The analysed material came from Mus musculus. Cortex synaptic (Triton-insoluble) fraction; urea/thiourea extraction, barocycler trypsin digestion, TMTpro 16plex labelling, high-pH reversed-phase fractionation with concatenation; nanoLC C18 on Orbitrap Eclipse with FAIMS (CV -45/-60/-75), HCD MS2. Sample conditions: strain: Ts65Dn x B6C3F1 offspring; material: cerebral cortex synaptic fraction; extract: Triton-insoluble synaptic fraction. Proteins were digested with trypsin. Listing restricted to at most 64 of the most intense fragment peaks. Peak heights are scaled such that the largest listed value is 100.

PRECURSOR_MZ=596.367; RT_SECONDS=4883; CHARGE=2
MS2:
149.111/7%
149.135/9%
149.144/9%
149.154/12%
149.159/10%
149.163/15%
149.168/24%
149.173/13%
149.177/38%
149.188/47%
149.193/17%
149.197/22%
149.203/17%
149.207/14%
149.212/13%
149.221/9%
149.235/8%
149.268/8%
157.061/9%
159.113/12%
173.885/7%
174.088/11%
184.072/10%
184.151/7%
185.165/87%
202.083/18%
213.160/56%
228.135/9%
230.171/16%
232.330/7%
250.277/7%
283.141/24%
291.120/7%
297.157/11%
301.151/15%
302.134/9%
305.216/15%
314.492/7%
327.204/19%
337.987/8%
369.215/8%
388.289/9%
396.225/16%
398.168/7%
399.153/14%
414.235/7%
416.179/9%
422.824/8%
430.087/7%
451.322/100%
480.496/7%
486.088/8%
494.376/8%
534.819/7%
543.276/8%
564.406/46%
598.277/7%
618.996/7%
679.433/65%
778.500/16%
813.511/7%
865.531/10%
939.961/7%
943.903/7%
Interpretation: VINSVDIK[TMTpro]
Est. probability: 99%
Also possible: n/a
Modifications: a TMTpro tag on K8
Molecular formula: C47[13C]7H95N11[15N]2O16
Theoretical neutral mass: 1190.7195 Da
Matched intensity: 47%
Backbone bonds with an ion: 6 of 7
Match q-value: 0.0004
Protein match: WD repeat-containing protein 1 (Wdr1, O88342)
Protein's organism: Mus musculus
Neutral mass: 1190.719 Da
Order taken from the database: V1-I2
Fragment annotation: a2 (185.17), b2 (213.16), internal-NSV-H2O (283.14), internal-NSV (301.15), internal-SVD (302.13), whole tag (305.22), b3 (327.20), b4-H2O (396.23), b4 (414.24), internal-NSVD (416.18), y1 (451.32), y2 (564.41), y3 (679.43), y4 (778.50), y5 (865.53)